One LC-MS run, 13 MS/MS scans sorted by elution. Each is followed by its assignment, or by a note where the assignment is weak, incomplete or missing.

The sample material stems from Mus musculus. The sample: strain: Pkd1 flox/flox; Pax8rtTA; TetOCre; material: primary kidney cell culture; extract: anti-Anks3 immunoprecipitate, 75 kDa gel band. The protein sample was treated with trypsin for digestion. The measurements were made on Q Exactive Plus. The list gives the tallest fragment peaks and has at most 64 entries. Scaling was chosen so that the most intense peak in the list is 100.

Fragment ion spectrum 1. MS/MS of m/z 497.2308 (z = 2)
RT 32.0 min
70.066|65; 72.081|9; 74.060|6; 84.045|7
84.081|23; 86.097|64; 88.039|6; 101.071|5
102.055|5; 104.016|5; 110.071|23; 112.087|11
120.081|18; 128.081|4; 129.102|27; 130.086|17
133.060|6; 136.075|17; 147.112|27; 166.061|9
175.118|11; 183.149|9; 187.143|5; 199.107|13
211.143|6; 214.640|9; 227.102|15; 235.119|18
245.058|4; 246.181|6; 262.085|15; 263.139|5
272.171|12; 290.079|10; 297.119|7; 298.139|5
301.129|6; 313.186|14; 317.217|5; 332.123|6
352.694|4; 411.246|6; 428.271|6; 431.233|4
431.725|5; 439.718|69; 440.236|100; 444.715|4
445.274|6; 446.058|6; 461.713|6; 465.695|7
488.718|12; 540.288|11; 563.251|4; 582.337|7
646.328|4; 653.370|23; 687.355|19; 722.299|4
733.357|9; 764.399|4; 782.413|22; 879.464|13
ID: DC[Propionamide]FERPR
Chance of being right: 0.90
Molecular formula: C41H64N14O13S
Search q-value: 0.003
Fragment assignments: 439.718: y6++ | 70.066: P immonium | 687.355: y5-NH3 | 120.081: F immonium | 262.085: a2 | 488.718: prec-NH3++ | 272.171: y2 | 540.288: y4-NH3 | 112.087: R-NH3 immonium | 175.118: y1 | 290.079: b2 | 84.045: E-H2O immonium | 428.271: y3 | 411.246: y3-NH3 | 88.039: a1 | 102.055: E immonium | 352.694: y5++

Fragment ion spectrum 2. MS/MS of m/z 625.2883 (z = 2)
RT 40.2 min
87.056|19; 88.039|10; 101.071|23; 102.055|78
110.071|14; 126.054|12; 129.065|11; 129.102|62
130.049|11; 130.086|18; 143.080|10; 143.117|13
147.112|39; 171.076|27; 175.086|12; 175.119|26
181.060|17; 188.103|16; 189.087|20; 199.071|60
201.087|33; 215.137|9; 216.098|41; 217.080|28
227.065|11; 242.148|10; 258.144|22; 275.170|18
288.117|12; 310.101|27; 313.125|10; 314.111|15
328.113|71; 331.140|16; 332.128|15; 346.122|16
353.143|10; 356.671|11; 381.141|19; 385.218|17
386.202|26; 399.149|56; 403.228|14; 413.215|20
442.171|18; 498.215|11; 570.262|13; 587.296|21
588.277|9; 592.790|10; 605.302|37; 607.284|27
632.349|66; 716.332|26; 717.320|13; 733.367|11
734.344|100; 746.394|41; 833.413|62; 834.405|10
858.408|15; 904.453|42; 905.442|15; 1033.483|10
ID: ESEAVEW[Oxidation]QQK
Chance of being right: 0.90
Molecular formula: C53H80N14O21
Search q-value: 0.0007
Fragment assignments: 734.344: y5 | 102.055: a1 | 328.113: b3-H2O | 833.413: y6 | 129.102: y1-H2O | 199.071: b2-H2O | 399.149: b4-H2O | 904.453: y7 | 147.112: y1 | 605.302: y4 | 201.087: int EA | 217.080: b2 | 386.202: y3-NH3 | 716.332: y5-H2O | 101.071: Q immonium | 258.144: y2-NH3 | 189.087: a2 | 130.086: y1-NH3 | 275.170: y2 | 385.218: y3-H2O | 346.122: b3 | 331.140: int W[Oxidation]Q | 403.228: y3 | 717.320: y5-NH3 | 288.117: int SEA | 498.215: b5-H2O | 1033.483: y8 | 588.277: y4-NH3

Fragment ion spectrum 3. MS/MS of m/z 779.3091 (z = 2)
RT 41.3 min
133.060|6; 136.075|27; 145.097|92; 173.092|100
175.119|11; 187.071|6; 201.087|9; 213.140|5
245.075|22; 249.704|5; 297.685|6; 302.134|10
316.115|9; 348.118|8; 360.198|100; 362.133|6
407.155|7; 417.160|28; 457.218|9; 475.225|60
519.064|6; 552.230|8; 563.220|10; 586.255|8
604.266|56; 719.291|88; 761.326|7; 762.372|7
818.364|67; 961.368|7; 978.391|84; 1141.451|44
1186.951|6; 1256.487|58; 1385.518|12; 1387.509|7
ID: TAEDYC[Carbamidomethyl]VDEN[Deamidated]GQR
Chance of being right: 0.99
Molecular formula: C61H92N18O28S
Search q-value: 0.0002
Fragment assignments: 360.198: y3 | 173.092: b2 | 145.097: a2 | 719.291: y6 | 978.391: y8 | 818.364: y7 | 475.225: y4 | 1256.487: y10 | 604.266: y5 | 1141.451: y9 | 417.160: b4 | 136.075: Y immonium | 245.075: int ED | 1385.518: y11 | 175.119: y1 | 302.134: b3 | 316.115: int AED | 457.218: y4-H2O | 201.087: int AE | 586.255: y5-H2O | 961.368: y8-NH3

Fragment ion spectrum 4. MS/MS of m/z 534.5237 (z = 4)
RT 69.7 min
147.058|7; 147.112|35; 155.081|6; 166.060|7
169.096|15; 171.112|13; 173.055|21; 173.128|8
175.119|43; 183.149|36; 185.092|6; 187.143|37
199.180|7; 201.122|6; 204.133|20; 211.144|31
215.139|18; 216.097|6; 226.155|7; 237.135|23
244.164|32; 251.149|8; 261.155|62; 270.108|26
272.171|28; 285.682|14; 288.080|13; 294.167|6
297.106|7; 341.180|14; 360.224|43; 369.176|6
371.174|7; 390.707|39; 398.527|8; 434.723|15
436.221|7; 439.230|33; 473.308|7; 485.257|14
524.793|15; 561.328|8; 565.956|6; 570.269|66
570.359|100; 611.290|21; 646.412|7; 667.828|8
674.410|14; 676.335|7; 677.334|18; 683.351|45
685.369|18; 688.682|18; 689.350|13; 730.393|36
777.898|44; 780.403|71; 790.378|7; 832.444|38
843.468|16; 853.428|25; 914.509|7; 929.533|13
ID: APGD[Methyl]VHSGKPTC[Carbamidomethyl]ALC[Carbamidomethyl]PLVGGK
Chance of being right: 0.70
Alternative assignments: APGDVHSGK[Methyl]PTC[Carbamidomethyl]ALC[Carbamidomethyl]PLVGGK, probability 0.15
The doubt is over which residue is modified.
Fragment assignments (first sequence): 570.359: y6 | 261.155: y3 | 360.224: y4 | 730.393: y7 | 147.112: y1 | 611.290: b12++ | 204.133: y2 | 688.682: y20+++ | 843.468: y8 | 169.096: b2 | 285.682: y6++ | 436.221: b5-H2O | 371.174: int LC[Carbamidomethyl]P | 473.308: y5 | 914.509: y9

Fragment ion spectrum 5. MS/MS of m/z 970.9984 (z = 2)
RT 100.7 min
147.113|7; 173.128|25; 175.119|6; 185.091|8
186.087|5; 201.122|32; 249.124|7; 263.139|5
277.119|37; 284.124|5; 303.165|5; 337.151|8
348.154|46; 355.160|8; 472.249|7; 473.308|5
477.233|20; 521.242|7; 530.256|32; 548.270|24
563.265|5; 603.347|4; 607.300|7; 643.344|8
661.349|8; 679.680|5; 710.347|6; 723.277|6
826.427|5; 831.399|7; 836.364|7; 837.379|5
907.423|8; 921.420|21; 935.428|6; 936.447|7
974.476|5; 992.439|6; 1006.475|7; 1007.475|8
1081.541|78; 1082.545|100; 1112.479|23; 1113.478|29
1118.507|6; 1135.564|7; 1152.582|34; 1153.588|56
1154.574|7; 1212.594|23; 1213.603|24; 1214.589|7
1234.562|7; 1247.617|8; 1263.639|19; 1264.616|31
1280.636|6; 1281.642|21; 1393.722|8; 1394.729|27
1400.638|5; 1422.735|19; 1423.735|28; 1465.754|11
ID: TVFEALQAPAC[Carbamidomethyl]HE[Methyl]NLVK
Chance of being right: 0.85
Molecular formula: C86H137N23O26S
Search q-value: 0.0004
Fragment assignments: 1082.545: y9 13C | 1081.541: y9 | 348.154: int FEA | 1152.582: y10 | 201.122: b2 | 530.256: b5-H2O | 173.128: a2 | 548.270: b5 | 477.233: b4 | 661.349: b6 | 1393.722: y12 | 643.344: b6-H2O | 147.113: y1 | 1135.564: y10-NH3 | 1280.636: y11 | 473.308: y4

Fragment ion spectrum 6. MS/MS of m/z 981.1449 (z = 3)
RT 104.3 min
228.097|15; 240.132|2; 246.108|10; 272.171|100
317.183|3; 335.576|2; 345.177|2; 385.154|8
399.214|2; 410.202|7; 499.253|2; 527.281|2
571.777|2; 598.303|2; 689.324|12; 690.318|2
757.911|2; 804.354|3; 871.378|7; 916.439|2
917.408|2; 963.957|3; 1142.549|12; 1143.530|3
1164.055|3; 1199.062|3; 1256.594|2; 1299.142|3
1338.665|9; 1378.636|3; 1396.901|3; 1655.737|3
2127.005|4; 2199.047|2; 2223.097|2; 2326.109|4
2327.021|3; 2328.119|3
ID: SSAVSLAENGVMAEEKPVPQLN[Deamidated]GSTGDPR
Chance of being right: 0.90
Molecular formula: C122H201N35O47S
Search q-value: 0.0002
Fragment assignments: 272.171: y2 | 228.097: b3-H2O | 689.324: y7 | 1142.549: y11 | 246.108: b3 | 1338.665: y13 | 2326.109: y22 | 963.957: y18++ | 804.354: y8 | 1299.142: y25++ | 317.183: a4 | 527.281: b6-H2O | 345.177: b4 | 916.439: b10 | 571.777: y11++

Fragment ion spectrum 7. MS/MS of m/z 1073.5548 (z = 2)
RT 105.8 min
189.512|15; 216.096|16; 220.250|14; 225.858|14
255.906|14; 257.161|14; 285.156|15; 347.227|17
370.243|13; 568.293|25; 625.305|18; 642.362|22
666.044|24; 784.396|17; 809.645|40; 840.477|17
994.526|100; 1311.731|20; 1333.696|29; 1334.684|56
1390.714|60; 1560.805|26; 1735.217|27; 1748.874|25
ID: GLGGIGMGLGPGGQPIDANHLSK
Chance of being right: 0.90
Molecular formula: C92H152N28O29S
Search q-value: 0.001
Fragment assignments: 994.526: y9 | 1390.714: y14 | 1333.696: y13 | 1560.805: y16 | 568.293: b7-H2O | 1748.874: y18 | 625.305: b8-H2O | 347.227: y3 | 784.396: y7 | 285.156: b4 | 257.161: a4

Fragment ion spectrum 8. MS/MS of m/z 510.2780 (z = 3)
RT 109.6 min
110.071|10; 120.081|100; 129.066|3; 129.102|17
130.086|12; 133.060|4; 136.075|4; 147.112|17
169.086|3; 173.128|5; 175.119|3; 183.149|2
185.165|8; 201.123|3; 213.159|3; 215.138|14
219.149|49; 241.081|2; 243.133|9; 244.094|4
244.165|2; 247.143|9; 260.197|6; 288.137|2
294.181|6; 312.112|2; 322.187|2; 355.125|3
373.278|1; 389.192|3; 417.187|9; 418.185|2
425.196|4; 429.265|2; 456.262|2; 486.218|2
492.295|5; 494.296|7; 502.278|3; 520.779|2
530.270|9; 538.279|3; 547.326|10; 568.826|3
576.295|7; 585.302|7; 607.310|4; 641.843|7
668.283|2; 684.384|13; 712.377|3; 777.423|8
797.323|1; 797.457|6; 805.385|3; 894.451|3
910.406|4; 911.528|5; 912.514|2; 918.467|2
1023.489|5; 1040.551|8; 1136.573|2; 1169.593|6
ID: FVIEENLHC[Propionamide]IIK
Chance of being right: 0.90
Molecular formula: C70H113N17O19S
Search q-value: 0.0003
Fragment assignments: 120.081: F immonium | 219.149: a2 | 147.112: y1 | 129.102: y1-H2O | 215.138: int IE-CO | 684.384: y5 | 130.086: y1-NH3 | 547.326: y4 | 110.071: H immonium | 243.133: int IE | 247.143: b2 | 1040.551: y8 | 185.165: int VI-CO | 576.295: y9-H2O++ | 641.843: y10++ | 585.302: y9++ | 1169.593: y9 | 260.197: y2 | 244.094: int EN | 425.196: int LHC[Propionamide] | 538.279: int LHC[Propionamide]I | 213.159: int VI | 312.112: int HC[Propionamide] | 520.779: y8++ | 288.137: int C[Propionamide]I | 486.218: int IEEN | 456.262: y7++ | 373.278: y3

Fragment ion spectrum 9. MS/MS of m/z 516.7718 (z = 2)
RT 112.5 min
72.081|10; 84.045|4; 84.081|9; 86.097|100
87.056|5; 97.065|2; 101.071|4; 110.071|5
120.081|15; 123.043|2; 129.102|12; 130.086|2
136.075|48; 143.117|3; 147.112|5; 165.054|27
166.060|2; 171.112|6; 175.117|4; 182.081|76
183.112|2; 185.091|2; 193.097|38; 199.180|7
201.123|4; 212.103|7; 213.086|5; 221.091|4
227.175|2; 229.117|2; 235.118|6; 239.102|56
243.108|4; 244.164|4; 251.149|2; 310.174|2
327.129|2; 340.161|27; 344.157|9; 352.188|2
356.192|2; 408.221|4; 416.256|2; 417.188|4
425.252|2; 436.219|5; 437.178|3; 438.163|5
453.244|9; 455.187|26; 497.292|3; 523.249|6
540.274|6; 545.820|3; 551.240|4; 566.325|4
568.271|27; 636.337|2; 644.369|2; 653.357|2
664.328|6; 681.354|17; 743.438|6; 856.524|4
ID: DPNQILIGY
Chance of being right: 0.99
Molecular formula: C47H73N11O15
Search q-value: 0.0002
Fragment assignments: 86.097: L/I immonium | 182.081: y1 | 239.102: y2 | 136.075: Y immonium | 568.271: b5 | 340.161: int PNQ | 455.187: b4 | 681.354: b6 | 453.244: int PNQI | 212.103: int PN | 199.180: int IL-CO | 540.274: a5 | 171.112: int IG | 664.328: b6-NH3 | 87.056: N immonium | 438.163: b4-NH3 | 213.086: b2 | 243.108: int NQ | 84.045: Q-NH3 immonium | 101.071: Q immonium | 566.325: int PNQIL | 221.091: y2-H2O | 551.240: b5-NH3 | 143.117: int IG-CO | 437.178: b4-H2O | 327.129: b3 | 356.192: int NQI | 185.091: a2 | 227.175: int IL | 352.188: y3 | 653.357: a6

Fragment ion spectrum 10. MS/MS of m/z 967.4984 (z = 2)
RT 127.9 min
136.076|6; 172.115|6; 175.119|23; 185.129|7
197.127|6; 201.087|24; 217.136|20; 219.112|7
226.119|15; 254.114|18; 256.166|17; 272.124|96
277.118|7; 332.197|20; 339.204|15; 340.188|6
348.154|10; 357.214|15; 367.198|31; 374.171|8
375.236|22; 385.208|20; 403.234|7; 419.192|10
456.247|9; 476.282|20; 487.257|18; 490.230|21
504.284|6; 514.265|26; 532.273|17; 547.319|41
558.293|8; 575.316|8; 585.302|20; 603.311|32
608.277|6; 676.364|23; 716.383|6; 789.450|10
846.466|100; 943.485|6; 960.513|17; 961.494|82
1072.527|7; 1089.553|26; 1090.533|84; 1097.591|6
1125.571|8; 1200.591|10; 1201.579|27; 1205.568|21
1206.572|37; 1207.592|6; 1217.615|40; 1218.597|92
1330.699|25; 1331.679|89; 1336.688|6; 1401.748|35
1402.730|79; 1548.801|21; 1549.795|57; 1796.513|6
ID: EAALFALQEN[Deamidated]GLEATTVR
Chance of being right: 0.98
Molecular formula: C84H136N22O30
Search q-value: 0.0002
Fragment assignments: 846.466: y8 | 272.124: b3 | 1218.597: y11 | 1331.679: y12 | 1090.533: y10 | 961.494: y9 | 1402.730: y13 | 1549.795: y14 | 547.319: y5 | 603.311: b6 | 367.198: b4-H2O | 1201.579: y11-NH3 | 514.265: b5-H2O | 201.087: b2 | 175.119: y1 | 676.364: y6 | 375.236: y3 | 385.208: b4 | 585.302: b6-H2O | 332.197: int ALF | 476.282: y4 | 254.114: b3-H2O | 256.166: int AAL | 532.273: b5 | 357.214: a4 | 1200.591: y11-H2O | 789.450: y7 | 575.316: a6 | 403.234: int AALF | 219.112: int FA | 1072.527: y10-H2O | 185.129: int AL | 504.284: a5 | 943.485: y9-H2O

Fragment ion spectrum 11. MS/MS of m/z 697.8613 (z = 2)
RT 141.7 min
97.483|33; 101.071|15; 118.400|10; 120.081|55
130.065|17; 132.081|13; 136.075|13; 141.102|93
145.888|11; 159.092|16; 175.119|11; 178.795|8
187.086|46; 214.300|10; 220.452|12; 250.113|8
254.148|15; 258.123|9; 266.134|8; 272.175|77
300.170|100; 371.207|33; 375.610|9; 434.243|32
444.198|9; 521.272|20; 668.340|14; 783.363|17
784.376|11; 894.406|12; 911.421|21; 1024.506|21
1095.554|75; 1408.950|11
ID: LWALQDFSC[Propionamide]LK
Chance of being right: 0.75
Fragment assignments: 300.170: b2 | 272.175: a2 | 1095.554: y9 | 120.081: F immonium | 371.207: b3 | 434.243: y3 | 911.421: y7 | 1024.506: y8 | 521.272: y4 | 783.363: y6 | 159.092: W immonium | 101.071: Q immonium | 668.340: y5 | 894.406: y7-NH3 | 258.123: int WA

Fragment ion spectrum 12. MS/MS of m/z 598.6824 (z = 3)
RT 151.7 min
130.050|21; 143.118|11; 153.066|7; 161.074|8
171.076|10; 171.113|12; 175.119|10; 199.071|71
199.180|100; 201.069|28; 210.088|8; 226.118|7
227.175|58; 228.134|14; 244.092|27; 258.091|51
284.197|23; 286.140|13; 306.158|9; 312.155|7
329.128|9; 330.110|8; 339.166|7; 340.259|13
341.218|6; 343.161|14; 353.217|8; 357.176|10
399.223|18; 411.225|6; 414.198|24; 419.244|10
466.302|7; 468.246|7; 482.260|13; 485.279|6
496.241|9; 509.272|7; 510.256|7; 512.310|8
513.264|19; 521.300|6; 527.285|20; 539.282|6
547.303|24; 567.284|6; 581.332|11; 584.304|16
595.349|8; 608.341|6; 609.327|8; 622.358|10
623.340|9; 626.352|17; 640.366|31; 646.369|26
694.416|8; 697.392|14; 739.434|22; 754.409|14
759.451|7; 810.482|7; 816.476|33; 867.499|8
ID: LIILAN[Deamidated]GGPQGLVQIMR
Chance of being right: 0.90
Molecular formula: C80H140N22O22S
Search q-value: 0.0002
Fragment assignments: 199.180: a2 | 227.175: b2 | 816.476: y7 | 244.092: int AN[Deamidated]G | 646.369: y5 | 547.303: y4 | 340.259: b3 | 175.119: y1 | 357.176: int LAN[Deamidated]G | 419.244: y3 | 306.158: y2 | 759.451: y6 | 521.300: y9++ | 341.218: int LVQ

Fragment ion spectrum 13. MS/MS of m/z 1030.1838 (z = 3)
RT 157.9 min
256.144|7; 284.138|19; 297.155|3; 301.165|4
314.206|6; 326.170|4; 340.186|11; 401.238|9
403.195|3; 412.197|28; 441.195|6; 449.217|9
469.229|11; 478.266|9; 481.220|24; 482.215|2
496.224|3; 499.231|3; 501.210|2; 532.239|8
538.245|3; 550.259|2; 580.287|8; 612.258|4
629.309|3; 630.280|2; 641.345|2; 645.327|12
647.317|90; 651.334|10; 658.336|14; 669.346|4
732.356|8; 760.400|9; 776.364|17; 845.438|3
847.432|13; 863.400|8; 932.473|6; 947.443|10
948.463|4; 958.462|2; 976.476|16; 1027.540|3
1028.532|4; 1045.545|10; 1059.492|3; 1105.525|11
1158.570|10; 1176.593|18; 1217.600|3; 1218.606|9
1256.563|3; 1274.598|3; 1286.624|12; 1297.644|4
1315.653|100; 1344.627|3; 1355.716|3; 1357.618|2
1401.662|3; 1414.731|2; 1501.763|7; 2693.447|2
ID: TVISPGFTEIMPWQSVPLEESLPTC[Propionamide]QK
Chance of being right: 0.75
Fragment assignments: 1315.653: y11 | 647.317: y5 | 412.197: int PWQ | 284.138: int PW | 1176.593: b11 | 976.476: y8 | 658.336: y11++ | 847.432: y7 | 645.327: int PGFTEI | 1105.525: y9 | 469.229: int PLEE | 340.186: int PLE | 1045.545: b10 | 1158.570: b11-H2O | 449.217: y3 | 760.400: y6 | 401.238: b4 | 1218.606: y10 | 532.239: int PGFTE | 256.144: int PW-CO | 1501.763: y13 | 932.473: b9 | 314.206: b3 | 948.463: y16-NH3++ | 669.346: int PLEESL | 1297.644: y11-H2O | 499.231: int PWQS | 629.309: y5-H2O | 403.195: int PGFT | 1027.540: b10-H2O | 1414.731: y12 | 630.280: y5-NH3 | 958.462: y8-H2O | 550.259: y4 | 501.210: int PTC[Propionamide]Q